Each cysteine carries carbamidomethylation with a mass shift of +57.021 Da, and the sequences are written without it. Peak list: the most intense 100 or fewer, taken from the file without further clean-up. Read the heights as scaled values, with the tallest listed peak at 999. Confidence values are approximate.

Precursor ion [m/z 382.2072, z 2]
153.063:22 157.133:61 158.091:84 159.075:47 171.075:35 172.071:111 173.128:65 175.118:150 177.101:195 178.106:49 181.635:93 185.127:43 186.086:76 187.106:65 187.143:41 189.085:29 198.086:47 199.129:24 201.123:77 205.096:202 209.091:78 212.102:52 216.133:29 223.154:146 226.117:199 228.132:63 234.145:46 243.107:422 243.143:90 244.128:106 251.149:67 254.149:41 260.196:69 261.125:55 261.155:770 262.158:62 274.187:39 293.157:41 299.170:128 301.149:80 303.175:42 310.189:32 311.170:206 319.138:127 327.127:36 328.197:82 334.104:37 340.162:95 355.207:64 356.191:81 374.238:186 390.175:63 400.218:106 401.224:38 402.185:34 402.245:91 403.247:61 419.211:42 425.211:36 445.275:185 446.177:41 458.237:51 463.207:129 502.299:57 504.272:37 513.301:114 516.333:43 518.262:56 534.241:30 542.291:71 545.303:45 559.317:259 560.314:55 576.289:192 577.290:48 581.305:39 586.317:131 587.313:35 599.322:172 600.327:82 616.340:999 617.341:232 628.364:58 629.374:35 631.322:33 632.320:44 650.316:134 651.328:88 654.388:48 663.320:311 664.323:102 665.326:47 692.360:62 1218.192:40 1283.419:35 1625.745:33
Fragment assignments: 261.16 y2 +NK, 374.24 y3 +I, 445.28 y4 +A, 559.32 y5 +N, 616.34 y6 +G, 205.10 b2 +FG, 319.14 b3 +N, 390.18 b4 +A, 243.14 y2-H2O, 244.13 y2-NH3, 542.29 y5-NH3, 177.10 a2, 243.11 GNA internal, 299.17 NAI internal, 356.19 GNAI internal, 178.11 a2 isotope, 262.16 y2 isotope, 617.34 y6 isotope
Proposed peptide: FGNAINK
Match confidence: high, 99%
PTMs: none
Calculated monoisotopic mass: 762.4024 Da
Precursor error: -3.4 ppm
Matched intensity: 43%
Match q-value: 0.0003
From protein: Protein OS-9 homolog (YOS9, Q99220)

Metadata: Organism: Saccharomyces cerevisiae. The digestion used trypsin. Data were collected with HCD fragmentation on Orbitrap Eclipse.